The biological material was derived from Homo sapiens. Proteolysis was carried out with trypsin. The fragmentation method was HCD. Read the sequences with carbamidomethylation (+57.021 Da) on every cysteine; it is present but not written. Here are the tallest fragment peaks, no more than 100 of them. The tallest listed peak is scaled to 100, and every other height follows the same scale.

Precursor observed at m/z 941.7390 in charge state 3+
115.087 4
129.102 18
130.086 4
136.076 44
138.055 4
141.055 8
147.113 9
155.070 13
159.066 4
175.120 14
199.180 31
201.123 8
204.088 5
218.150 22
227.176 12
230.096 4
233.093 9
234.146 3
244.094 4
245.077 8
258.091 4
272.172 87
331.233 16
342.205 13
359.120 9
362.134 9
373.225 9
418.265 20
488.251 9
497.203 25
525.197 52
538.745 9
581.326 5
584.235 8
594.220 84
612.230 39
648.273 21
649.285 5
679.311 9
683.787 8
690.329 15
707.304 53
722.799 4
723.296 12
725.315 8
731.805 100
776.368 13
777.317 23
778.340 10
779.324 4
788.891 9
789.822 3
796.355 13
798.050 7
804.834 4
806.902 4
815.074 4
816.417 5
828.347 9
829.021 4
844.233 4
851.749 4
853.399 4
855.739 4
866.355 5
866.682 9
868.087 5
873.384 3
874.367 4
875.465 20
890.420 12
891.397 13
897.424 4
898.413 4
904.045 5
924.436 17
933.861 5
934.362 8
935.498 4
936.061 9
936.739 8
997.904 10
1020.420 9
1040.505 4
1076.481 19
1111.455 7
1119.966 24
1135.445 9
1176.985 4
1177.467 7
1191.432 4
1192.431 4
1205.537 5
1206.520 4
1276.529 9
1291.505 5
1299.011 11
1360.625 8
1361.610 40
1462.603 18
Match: LLN[Deamidated]ENPFKCEDPCEGENKCSEPR
Reliability: 0.95
PTMs: deamidation on N3 | Formula: C115H179N33O44S3 | Intensity explained: 42% | Organism: Homo sapiens
Fragment annotation: 175.120 y1, 272.172 y2, 488.251 y4, 648.273 y5, 776.368 y6, 890.420 y7, 1076.481 y9, 538.745 y9^2, 1205.537 y10, 1462.603 y12, 731.805 y12^2, 933.861 y15^2, 997.904 y16^2, 1119.966 y18^2, 1176.985 y19^2, 1299.011 y21^2, 866.355 y21^3, 904.045 y22^3, 227.176 b2, 342.205 b3, 1361.610 b11, 874.367 b14^2, 1276.529 b21^2, 873.384 y7-NH3, 722.799 y12-H2O^2, 723.296 y12-NH3^2, 1111.455 y18-NH3^2, 199.180 a2, 936.061 precursor-NH3^3, 359.120 int. N[Deamidated]EN, 373.225 int. PFK, 866.682 y21^3 isotope, 934.362 y15^2 isotope